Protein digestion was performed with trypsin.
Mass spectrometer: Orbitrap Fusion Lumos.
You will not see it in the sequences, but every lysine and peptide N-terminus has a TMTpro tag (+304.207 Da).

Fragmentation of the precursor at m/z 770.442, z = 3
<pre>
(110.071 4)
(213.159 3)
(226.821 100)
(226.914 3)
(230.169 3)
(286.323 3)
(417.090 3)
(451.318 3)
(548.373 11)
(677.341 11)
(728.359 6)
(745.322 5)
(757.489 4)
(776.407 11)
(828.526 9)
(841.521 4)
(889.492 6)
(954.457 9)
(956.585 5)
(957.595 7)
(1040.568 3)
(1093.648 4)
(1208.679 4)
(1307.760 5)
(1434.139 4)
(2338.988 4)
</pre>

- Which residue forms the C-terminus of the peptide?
  It is arginine (R).

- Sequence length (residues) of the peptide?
  19 amino acid residues.

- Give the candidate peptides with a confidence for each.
  #1 N(deam)DAAVLLVDHQAGLLSLVR | 0.90

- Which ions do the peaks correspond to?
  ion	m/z
Imm-H	110.071
b4	677.341
y7	757.489
b5	776.407
y8	828.526
b6	889.492
y9	956.585
y9 13C	957.595
y10	1093.648
y11	1208.679

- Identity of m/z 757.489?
  At m/z 757.489 the ion is y7, which denotes the last 7 residues (GLLSLVR), charge 1+.

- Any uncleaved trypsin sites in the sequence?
  There are none.